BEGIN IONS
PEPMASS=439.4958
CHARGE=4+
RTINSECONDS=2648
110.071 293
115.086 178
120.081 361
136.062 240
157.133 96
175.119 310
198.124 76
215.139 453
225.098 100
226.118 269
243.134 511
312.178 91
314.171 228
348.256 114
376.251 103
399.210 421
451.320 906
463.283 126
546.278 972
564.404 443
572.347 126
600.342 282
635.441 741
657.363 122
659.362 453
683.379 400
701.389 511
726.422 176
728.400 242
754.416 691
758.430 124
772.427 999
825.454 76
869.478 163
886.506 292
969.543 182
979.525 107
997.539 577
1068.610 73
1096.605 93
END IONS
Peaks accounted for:
175.119	y1
312.178	y2
399.210	y3
546.278	y4
659.362	y5
758.430	y6
376.251	b1
463.283	b2
600.342	b3
701.389	b4
772.427	b5
869.478	b6
997.539	b7
1096.605	b8
683.379	b4-H2O
754.416	b5-H2O
979.525	b7-H2O
348.256	a1
572.347	a3
969.543	a7
1068.610	a8
198.124	int. PQ-CO
225.098	int. SH
226.118	int. PQ
110.071	imm H
120.081	imm F
ID: [TMTpro]-ASHTAPQVLFSHR
Assignment confidence: 99%
Chemical formula: C72[13C]7H124N22[15N]2O21 | Calculated mass: 1753.9548 Da | Mass error: -0.4 ppm | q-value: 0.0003 | From protein: Actin-related protein 2/3 complex subunit 2 (Arpc2, P85970)

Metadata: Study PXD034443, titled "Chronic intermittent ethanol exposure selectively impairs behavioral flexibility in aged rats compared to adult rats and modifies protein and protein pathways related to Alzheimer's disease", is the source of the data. This sample is of Rattus norvegicus origin. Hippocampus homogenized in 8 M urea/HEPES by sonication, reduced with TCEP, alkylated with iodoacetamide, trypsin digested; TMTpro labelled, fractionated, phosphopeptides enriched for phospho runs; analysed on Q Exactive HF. Sample conditions: material: hippocampus; time: young adult (8 weeks old at start); extract: phosphopeptide enrichment; tmt mix: ethanol gavage and water gavage rats; fraction: 3. Protease used: trypsin. MS instrument: Q Exactive HF.